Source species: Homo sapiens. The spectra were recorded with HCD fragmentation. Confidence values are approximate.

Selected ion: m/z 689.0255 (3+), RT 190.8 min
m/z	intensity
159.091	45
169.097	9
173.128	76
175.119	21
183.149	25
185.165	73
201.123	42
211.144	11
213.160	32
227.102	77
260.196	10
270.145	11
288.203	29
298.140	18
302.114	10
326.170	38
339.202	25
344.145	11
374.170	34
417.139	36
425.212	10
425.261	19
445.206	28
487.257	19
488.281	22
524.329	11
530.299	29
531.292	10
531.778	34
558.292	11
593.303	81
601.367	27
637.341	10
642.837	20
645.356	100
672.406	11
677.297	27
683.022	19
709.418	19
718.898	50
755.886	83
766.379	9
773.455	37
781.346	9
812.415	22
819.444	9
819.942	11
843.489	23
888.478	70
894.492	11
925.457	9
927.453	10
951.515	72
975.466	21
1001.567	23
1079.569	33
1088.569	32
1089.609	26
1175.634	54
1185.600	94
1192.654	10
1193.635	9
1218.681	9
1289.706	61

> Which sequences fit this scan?
VLDDWFPLQGGQGQVHLR
Confidence: 0.99
Other candidates: none

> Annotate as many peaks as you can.
645.356 y12^2; 185.165 a2; 951.515 y9; 1289.706 y12; 1175.634 y11-NH3; 718.898 y13^2; 159.091 Imm-W; 417.139 int(DDW); 531.778 y10-NH3^2; 1079.569 y10; 213.160 b2; 288.203 y2; 339.202 int(PLQ); 175.119 y1; 425.261 y3; 683.022 precursor-H2O^3; 709.418 y6; 894.492 y8; 524.329 y4; 344.145 int(LDD); 1192.654 y11
Likely interfering peptide: SLSSLDTALAELR (2+, m/z 688.38): 201.123 b2; 488.281 y4; 601.367 y5; 672.406 y6; 773.455 y7; 888.478 y8; 1001.567 y9